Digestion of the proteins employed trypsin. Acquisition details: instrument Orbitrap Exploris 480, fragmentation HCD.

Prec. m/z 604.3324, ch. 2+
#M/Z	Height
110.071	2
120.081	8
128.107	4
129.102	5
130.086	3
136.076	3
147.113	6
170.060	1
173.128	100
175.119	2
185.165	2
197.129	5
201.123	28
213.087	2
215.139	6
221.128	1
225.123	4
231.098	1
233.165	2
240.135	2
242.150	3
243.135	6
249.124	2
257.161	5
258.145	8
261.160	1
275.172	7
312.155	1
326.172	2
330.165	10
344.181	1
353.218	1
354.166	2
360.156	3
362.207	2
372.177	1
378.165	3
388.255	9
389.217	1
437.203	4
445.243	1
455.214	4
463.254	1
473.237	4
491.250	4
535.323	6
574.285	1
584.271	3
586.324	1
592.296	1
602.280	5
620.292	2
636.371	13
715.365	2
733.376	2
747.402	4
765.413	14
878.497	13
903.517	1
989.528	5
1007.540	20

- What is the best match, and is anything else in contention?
  SIELETFLQK
Confidence: 99%

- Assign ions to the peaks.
  173.13 a2 | 201.12 b2 | 1007.54 y8 | 765.41 y6 | 636.37 y5 | 878.50 y7 | 330.17 b3 | 388.26 y3 | 120.08 imm(F) | 258.15 y2-NH3 | 275.17 y2 | 215.14 IE-CO internal | 535.32 y4 | 147.11 y1 | 243.14 IE internal | 129.10 y1-H2O | 989.53 y8-H2O | 257.16 y2-H2O | 747.40 y6-H2O | 225.12 IE-H2O internal | 491.25 LETF internal | 242.15 LQ internal | 130.09 y1-NH3 | 378.17 ETF internal | 360.16 ETF-H2O internal | 213.09 ET-H2O internal | 249.12 TF internal | 233.17 FL-CO internal | 362.21 TFL internal | 354.17 ELE-H2O internal | 326.17 LET-H2O internal | 372.18 ELE internal | 312.16 b3-H2O | 344.18 LET internal | 261.16 FL internal | 231.10 ET internal | 221.13 TF-CO internal | 389.22 FLQ internal

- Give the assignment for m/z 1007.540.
  mz=1007.540; ion=y8; description=the last 8 residues (ELETFLQK), charge 1+

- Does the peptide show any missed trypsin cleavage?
  No missed sites.

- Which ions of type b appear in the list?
  b2 and b3.

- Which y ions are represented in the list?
  y1, y2, y3, y4, y5, y6, y7 and y8.